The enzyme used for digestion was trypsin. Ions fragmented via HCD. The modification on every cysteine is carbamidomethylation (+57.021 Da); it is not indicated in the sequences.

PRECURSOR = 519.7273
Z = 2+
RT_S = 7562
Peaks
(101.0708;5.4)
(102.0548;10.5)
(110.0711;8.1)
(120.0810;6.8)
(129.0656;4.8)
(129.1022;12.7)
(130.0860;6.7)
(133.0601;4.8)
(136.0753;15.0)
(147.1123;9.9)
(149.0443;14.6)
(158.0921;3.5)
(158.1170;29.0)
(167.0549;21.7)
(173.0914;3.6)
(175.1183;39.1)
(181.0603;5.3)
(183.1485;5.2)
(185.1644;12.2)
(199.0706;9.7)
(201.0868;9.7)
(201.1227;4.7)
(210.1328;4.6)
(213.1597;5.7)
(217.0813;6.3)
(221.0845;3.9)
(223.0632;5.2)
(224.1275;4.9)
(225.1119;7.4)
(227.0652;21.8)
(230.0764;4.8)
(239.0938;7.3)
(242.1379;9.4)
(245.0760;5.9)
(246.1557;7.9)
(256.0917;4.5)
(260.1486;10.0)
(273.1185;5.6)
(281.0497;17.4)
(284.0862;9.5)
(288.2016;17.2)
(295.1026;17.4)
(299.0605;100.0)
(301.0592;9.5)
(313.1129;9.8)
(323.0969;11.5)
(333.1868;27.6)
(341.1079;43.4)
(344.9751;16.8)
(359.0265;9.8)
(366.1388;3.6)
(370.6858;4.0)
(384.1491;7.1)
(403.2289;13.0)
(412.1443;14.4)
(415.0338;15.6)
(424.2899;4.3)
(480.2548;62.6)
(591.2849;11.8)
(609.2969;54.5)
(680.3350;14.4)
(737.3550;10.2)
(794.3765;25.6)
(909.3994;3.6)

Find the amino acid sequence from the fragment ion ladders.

Precursor record: m/z 519.7273 | charge 2+ | neutral mass 1037.440 Da.

y series, read from the C-terminus, beginning at water plus a proton (19.018):
y1 175.1183: +156.1005 = R
y2 246.1557: +71.0374 = A
y3 333.1868: +87.0311 = S
y4 480.2548: +147.0680 = F
y5 609.2969: +129.0421 = E
y6 680.3350: +71.0381 = A
y7 737.3550: +57.0200 = G
y8 794.3765: +57.0215 = G
y9 909.3994: +115.0229 = D
The whole peptide (MH+) lies 129.05 above the last y ion, matching E

The peptide in the match is EDGGAEFSAR, at 1037.441 Da by calculation.

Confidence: high
Ion assignments:
175.1183  y1
246.1557  y2
333.1868  y3
480.2548  y4
609.2969  y5
680.3350  y6
737.3550  y7
794.3765  y8
909.3994  y9
245.0760  b2
158.0921  y1-NH3
591.2849  y5-H2O
227.0652  b2-H2O
284.0862  b3-H2O
341.1079  b4-H2O
412.1443  b5-H2O
102.0548  a1
217.0813  a2
101.0708  int(GA-CO)
129.0656  int(GA)
173.0914  int(AE-CO)
201.0868  int(AE)
230.0764  int(DGG)
120.0810  imm(F)